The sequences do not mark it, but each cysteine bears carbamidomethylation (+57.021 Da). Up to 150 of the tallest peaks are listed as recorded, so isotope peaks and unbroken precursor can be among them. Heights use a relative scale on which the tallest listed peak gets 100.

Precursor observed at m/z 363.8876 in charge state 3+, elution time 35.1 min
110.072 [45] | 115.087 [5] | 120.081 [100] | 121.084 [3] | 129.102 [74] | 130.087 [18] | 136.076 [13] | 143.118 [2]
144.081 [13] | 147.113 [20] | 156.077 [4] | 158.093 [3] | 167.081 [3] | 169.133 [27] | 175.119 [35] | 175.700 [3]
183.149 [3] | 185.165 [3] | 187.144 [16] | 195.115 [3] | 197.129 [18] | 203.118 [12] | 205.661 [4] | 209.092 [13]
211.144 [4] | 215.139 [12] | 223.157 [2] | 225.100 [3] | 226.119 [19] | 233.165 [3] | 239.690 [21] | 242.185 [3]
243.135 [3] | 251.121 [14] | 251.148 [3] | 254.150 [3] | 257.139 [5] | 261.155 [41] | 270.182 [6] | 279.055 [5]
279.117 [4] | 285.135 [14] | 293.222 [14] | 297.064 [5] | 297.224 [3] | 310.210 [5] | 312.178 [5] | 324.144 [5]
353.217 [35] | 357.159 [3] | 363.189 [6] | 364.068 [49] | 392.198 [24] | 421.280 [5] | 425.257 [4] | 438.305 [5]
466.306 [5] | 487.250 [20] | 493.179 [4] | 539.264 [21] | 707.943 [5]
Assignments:
y1: 147.11
y2: 261.16
y3: 392.20
y4: 539.26
b2: 242.19
b4: 438.31
y1-H2O: 129.10
y1-NH3: 130.09
b4-NH3: 421.28
b4-NH3^2+: 211.14
int. PVL: 310.21
F immonium: 120.08
F immonium isotope: 121.08
Best candidate: IKPVLFMNK, 0.85
PTMs: none | Taxon: Apis mellifera | Precursor neutral mass: 1088.641 Da | Order not shown by the fragments: I1-K2, P3-V4

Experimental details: Species of origin: Apis mellifera. Nurse bee antennae homogenized in liquid nitrogen, urea/thiourea/CHAPS lysis, trypsin digestion, high pH reversed-phase fractionation into 7 fractions; nano-LC-MS/MS on Q Exactive HF with EASY-nLC 1200; label-free quantification in PEAKS. Protease used: trypsin.